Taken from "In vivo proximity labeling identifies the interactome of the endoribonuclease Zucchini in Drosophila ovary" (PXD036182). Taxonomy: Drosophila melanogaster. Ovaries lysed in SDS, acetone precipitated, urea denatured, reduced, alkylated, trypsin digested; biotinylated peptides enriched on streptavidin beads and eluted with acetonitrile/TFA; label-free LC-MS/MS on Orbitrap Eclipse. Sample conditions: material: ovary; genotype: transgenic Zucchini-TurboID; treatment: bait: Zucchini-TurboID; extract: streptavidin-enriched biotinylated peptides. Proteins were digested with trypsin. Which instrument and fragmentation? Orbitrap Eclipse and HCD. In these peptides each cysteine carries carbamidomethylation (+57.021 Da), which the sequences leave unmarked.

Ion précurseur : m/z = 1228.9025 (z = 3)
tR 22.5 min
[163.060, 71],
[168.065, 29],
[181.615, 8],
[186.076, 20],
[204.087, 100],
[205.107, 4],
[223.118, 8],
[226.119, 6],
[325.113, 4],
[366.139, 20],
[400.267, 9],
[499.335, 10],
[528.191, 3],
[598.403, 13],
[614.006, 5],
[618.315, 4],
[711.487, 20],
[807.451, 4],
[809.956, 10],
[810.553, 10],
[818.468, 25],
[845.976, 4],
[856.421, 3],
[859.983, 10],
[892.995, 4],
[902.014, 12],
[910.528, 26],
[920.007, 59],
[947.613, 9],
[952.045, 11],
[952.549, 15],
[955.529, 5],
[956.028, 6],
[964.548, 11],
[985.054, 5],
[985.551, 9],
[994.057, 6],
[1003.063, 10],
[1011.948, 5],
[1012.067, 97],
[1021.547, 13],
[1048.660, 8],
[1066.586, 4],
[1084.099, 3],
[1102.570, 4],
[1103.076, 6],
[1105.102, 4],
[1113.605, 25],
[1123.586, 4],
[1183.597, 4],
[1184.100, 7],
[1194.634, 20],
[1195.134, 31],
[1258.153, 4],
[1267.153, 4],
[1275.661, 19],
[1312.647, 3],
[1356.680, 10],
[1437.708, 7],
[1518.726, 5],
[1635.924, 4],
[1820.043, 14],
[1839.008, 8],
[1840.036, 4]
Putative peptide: IAPQTN[+1864.6342]FTHVLVVRPK
Conf.: 90%
Modified residues: an N-glycan of composition HexNAc2Hex9 on N6
Formula: C154H254N26O76
Precursor mass error: +1.3 ppm
Explained intensity: 60%
Bonds covered: 8 of 15
Source protein: Translocon-associated protein subunit beta (SsRbeta, Q9VUZ0)
Position in protein: 88-103
Taxon: Drosophila melanogaster
Stretches of unproven order: I1-A2, P3-F7, R14-K16
Fragment annotation:
HexNAc-2H2O	168.065
HexNAc-H2O	186.076
HexNAc	204.087
internal-PQ	226.119
HexHexNAc	366.139
y3	400.267
y4	499.335
Hex2HexNAc	528.191
y5	598.403
y6	711.487
y14-NH3++	809.956
y7	810.553
y14++	818.468
b8-NH3	856.421
Y0++	910.528
y8	947.613
Y1++	1012.067
y9	1048.660
Y2++	1113.605
Y3++	1194.634
Y3++ isotope	1195.134
Y4++	1275.661
Y5++	1356.680
y14	1635.924
Y0	1820.043